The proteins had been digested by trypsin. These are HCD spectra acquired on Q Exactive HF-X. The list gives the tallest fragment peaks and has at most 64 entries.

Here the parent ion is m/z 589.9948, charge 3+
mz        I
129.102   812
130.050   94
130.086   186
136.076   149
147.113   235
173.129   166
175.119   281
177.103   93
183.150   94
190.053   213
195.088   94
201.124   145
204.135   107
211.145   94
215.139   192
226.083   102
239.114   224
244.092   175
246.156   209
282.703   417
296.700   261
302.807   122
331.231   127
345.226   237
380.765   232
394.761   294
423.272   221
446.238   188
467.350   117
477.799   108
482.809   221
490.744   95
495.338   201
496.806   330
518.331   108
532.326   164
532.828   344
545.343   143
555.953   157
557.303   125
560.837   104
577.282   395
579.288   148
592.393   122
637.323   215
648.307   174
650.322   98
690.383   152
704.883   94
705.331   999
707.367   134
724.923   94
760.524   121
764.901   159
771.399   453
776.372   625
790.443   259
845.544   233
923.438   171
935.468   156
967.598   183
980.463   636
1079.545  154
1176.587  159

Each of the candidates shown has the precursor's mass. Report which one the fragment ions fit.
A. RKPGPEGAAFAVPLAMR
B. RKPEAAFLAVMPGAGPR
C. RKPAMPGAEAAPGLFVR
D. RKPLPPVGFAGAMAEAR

Chosen: D (RKPLPPVGFAGAMAEAR).

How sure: near certain, 99%
Interpreted peaks: 705.331 = y7, 980.463 = y10, 776.372 = y8, 577.282 = y5, 496.806 = b9++, 394.761 = b7++, 175.119 = y1, 296.700 = b5++, 345.226 = b6++, 845.544 = b8, 423.272 = b8++, 637.323 = y13++, 246.156 = y2, 495.338 = b4, 446.238 = y4, 648.307 = y6, 923.438 = y9, 532.326 = b10++, 1176.587 = y12, 1079.545 = y11, 592.393 = b5, 467.350 = a4, 560.837 = b11++, 211.145 = internal-PL, 183.150 = internal-PL-CO